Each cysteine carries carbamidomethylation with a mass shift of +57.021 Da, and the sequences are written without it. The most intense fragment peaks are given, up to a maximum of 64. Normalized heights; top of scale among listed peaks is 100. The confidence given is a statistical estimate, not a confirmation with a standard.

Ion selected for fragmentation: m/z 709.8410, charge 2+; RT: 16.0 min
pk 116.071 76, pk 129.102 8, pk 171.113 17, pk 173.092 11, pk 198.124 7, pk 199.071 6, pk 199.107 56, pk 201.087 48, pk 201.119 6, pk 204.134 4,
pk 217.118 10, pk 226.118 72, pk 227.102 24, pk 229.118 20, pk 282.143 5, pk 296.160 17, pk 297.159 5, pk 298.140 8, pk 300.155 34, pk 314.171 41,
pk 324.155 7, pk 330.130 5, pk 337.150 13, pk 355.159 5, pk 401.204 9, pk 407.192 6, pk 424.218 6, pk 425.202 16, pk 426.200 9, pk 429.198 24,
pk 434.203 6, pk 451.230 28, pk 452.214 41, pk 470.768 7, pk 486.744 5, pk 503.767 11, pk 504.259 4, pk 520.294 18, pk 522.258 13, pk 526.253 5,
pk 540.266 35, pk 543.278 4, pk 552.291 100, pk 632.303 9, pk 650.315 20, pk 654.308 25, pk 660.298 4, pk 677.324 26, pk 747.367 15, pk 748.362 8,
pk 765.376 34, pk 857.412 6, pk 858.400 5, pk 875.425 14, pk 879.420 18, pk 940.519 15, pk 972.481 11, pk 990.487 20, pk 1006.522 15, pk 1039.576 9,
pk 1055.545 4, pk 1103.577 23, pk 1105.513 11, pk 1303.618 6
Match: AEVEPQPQPEPTP (99%)
Molecular formula: C62H95N15O23
Mass error: -3.6 ppm
Explained intensity: 71%
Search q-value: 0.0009
Organism: Homo sapiens
Precursor neutral mass: 1417.667 Da
Specificity: one end was not made by the enzyme
Order taken from the database: A1-E2, P7-Q8, P9-E10
Marked peaks:
ion	m/z
y1	116.071
a2	173.092
PQ-CO internal	198.124
y2-H2O	199.107
b2	201.087
y2	217.118
PQ internal	226.118
EP internal	227.102
EV internal	229.118
b3-H2O	282.143
y3-H2O	296.160
b3	300.155
y3	314.171
PEP internal	324.155
EPQ-H2O internal	337.150
EPQ internal	355.159
a4	401.204
y4-H2O	425.202
b4	429.198
PQPQ internal	451.230
EPQP internal	452.214
y5-H2O	522.258
b5	526.253
y5	540.266
y6-H2O	650.315
b6	654.308
PQPQPE internal	677.324
y7-H2O	747.367
y7	765.376
y8-H2O	875.425
b8	879.420
y9-H2O	972.481
y9	990.487
b10	1105.513
b12	1303.618

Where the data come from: The sample analysed here came from Homo sapiens. Hypotonic sperm lysis, reduction/alkylation, HCl acid extraction and TCA precipitation of protamines; SDS-PAGE protamine 1/2 bands digested with trypsin, chymotrypsin or elastase; nanoLC C18 30 min gradient, Orbitrap Fusion Lumos data-dependent MS/MS. Recorded for this sample: material: sperm; extract: acid-extracted protamines, gel bands of protamine 1 and 2. Enzyme used for proteolysis: trypsin. Measurements were performed with Orbitrap Fusion Lumos as the instrument.